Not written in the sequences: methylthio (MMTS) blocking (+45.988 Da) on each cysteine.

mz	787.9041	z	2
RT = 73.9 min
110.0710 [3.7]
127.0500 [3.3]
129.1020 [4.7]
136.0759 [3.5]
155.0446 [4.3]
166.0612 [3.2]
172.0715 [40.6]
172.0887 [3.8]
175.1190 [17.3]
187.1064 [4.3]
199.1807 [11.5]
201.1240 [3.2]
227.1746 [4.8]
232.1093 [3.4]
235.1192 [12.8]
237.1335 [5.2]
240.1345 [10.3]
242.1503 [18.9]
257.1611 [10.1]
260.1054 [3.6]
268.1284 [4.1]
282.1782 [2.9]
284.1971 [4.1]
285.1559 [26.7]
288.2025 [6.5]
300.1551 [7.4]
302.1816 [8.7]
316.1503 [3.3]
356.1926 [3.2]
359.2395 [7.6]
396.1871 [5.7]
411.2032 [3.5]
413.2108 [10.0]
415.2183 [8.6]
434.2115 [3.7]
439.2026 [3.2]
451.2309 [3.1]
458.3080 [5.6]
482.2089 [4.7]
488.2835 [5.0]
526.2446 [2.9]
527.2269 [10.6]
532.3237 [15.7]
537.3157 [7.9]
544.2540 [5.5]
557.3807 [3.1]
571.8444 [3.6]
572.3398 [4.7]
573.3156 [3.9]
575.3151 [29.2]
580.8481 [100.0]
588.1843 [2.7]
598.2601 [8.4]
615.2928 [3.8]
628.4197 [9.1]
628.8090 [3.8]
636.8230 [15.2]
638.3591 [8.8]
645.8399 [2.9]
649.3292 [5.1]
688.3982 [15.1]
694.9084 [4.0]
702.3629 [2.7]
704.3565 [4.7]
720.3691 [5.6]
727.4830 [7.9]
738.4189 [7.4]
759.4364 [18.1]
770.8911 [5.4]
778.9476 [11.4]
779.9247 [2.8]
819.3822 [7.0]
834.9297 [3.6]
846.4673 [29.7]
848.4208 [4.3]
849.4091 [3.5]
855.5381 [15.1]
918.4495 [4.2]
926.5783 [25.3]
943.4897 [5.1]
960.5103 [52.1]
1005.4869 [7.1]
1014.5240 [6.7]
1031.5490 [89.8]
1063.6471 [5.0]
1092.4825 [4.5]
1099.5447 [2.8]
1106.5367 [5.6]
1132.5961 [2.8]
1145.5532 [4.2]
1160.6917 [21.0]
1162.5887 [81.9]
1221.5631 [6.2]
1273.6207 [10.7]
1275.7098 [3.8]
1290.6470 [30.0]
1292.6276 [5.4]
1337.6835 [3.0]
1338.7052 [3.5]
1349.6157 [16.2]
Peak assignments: 1031.5490 = y_10 | 1162.5887 = y_11 | 960.5103 = y_9 | 172.0715 = b_2 | 1290.6470 = y_12 | 846.4673 = y_8 | 575.3151 = y_5 | 285.1559 = b_3 | 242.1503 = int IQ | 759.4364 = y_7 | 175.1190 = y_1 | 636.8230 = y_12-H2O²⁺ | 688.3982 = y_6 | 1273.6207 = y_12-NH3 | 527.2269 = b_5-NH3 | 257.1611 = a_3 | 413.2108 = b_4 | 598.2601 = b_6-NH3 | 359.2395 = y_3 | 1014.5240 = y_10-NH3 | 288.2025 = y_2 | 396.1871 = b_4-NH3 | 544.2540 = b_5 | 943.4897 = y_9-NH3 | 488.2835 = y_4 | 155.0446 = b_2-NH3 | 1145.5532 = y_11-NH3 | 268.1284 = b_3-NH3 | 615.2928 = b_6 | 260.1054 = int QM | 232.1093 = int QM-CO | 201.1240 = int IS | 356.1926 = int NIQ | 526.2446 = b_5-H2O | 702.3629 = y_13²⁺
Assignment: GNIQMANSAISEALR
Est. probability: 0.99
Other contenders: none in contention
PTMs: none | Formula: C64H111N21O23S | Monoisotopic mass: 1573.7882 Da | Intensity explained: 54% | Precursor neutral mass: 1573.794 Da
Likely co-fragmented peptide: VSLDPHAQVAVGILR [z=2] - 187.1064 = b_2 | 415.2183 = b_4 | 458.3080 = y_4 | 557.3807 = y_5 | 649.3292 = b_6 | 720.3691 = b_7 | 727.4830 = y_7 | 848.4208 = b_8 | 855.5381 = y_8 | 926.5783 = y_9 | 1160.6917 = y_11 | 1275.7098 = y_12

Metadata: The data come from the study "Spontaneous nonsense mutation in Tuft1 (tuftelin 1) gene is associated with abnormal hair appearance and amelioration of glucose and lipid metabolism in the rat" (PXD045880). Species of origin: Rattus norvegicus. The study asks how a spontaneous nonsense mutation in the Tuft1 gene, found in the BXH6 recombinant inbred rat strain, affects glucose and lipid metabolism. Liver proteomes of four wild-type and four Tuft1 mutant BXH6 rats were compared by label-free DDA proteomics. Conditions of this sample: strain: BXH6 recombinant inbred; material: liver; genotype: wild type. Peptides were produced with trypsin as the protease. Acquisition: HCD on Orbitrap Exploris 480.